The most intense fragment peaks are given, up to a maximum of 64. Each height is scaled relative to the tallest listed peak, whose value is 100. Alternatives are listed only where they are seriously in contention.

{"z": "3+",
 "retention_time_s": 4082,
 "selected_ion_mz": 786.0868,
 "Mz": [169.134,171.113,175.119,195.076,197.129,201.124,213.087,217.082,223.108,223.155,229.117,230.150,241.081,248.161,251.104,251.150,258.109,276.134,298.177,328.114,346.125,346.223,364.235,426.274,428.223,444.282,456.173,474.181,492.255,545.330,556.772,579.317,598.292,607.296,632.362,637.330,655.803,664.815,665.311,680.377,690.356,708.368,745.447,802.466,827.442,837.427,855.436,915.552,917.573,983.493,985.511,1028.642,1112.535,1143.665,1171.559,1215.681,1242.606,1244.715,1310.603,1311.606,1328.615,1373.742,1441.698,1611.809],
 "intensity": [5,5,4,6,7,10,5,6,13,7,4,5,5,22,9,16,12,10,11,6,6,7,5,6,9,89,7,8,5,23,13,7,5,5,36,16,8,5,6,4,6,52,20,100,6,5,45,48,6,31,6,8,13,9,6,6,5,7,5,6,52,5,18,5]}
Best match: HLLGTDAFQETDIIGISTPVTK
Confidence: almost certain
Also possible: nothing close
PTMs: none; Bonds covered: 16 of 21; Residues the ladder does not order: H1-L2, G4-D6, P19-V20, T21-K22
Assigned peaks: 802.47 y8+, 444.28 y4+, 1328.62 b12+, 708.37 b7+, 915.55 y9+, 855.44 b8+, 632.36 y6+, 983.49 b9+, 545.33 y5+, 248.16 y2+, 745.45 y7+, 1441.70 b13+, 251.15 b2+, 637.33 b6+, 1112.54 b10+, 556.77 b10++, 258.11 int. QE, 298.18 int. TPV, 201.12 int. IS, 276.13 int. FQ, 428.22 b8++, 1143.67 y11+, 655.80 b12-H2O++, 474.18 int. QETD, 1028.64 y10+, 1244.72 y12+, 346.22 b3-H2O+, 223.16 a2+, 197.13 int. PV, 1311.61 b12-H2O+ M+1, 426.27 y4-H2O+, 690.36 b7-H2O+, 328.11 int. ETD-H2O, 346.13 int. ETD, 827.44 a8+, 665.31 b12++ M+1, 217.08 int. TD, 171.11 int. LG, 230.15 y2-H2O+, 364.24 b3+, 1310.60 b12-H2O+, 837.43 b8-H2O+, 598.29 b11-H2O++, 607.30 b11++, 1373.74 y13+, 169.13 int. PV-CO, 492.26 b9++, 664.82 b12++, 1611.81 b15+, 680.38 a7+, 229.12 int. DI

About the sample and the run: Biological source: Maribacter sp. MAR_2009_72. Recorded for this sample: strain: MAR_2009_72 (DSM 29384); material: cells; medium: HaHa_100V with 0.3 g/L casamino acids; treatment: galactose; dose: 2 g/L; time: harvest at OD600 0.25. For digestion, trypsin was used. Instrument used: Q Exactive HF. Fragmentation used: HCD.